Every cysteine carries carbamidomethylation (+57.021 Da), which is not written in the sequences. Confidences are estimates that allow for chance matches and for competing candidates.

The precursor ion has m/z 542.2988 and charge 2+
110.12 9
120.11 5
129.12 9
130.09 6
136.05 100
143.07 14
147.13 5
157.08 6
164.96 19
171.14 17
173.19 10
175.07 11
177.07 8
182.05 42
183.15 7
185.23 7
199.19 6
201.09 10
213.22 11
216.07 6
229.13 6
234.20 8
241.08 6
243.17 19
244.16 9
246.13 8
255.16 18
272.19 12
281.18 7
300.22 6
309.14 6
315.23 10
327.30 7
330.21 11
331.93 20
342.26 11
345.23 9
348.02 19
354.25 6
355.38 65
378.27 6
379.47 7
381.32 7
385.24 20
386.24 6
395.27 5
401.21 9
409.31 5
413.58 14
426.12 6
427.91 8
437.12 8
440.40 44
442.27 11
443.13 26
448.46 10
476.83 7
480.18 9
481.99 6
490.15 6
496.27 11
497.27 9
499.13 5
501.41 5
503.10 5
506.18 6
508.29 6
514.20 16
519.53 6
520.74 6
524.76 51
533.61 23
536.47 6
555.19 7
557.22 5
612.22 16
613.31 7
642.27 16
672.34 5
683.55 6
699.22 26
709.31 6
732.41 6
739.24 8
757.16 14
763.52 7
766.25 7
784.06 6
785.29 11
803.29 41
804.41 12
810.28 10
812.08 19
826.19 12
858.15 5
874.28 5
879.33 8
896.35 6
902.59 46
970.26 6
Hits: {"GLRDGAELPR": 0.99}
Mods: none; Chemical formula: C45H78N16O15; Monoisotopic mass: 1082.5833 Da; Mass error: -0.2 ppm; Protein: NF-kappa-B inhibitor-interacting Ras-like protein 2 (NKIRAS2, Q9NYR9); Residues: 64-73; Taxon: Homo sapiens
Peak assignments:
175.07,y1
272.19,y2
385.24,y3
514.20,y4
642.27,y6
757.16,y7
171.14,b2
327.30,b3
442.27,b4
499.13,b5
699.22,b7
157.08,y1-H2O
255.16,y2-NH3
496.27,y4-H2O
896.35,y8-NH3
309.14,b3-H2O
143.07,a2
386.24,y3+i

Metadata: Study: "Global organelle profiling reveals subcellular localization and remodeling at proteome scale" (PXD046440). The study's record names Homo sapiens and Human coronavirus OC43. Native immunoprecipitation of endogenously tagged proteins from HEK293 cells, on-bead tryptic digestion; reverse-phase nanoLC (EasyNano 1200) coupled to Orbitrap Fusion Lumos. Proteolysis: trypsin. The instrument was Orbitrap Fusion Lumos, and the fragmentation method was HCD. Low-resolution MS/MS; allow 0.5 m/z on fragment masses.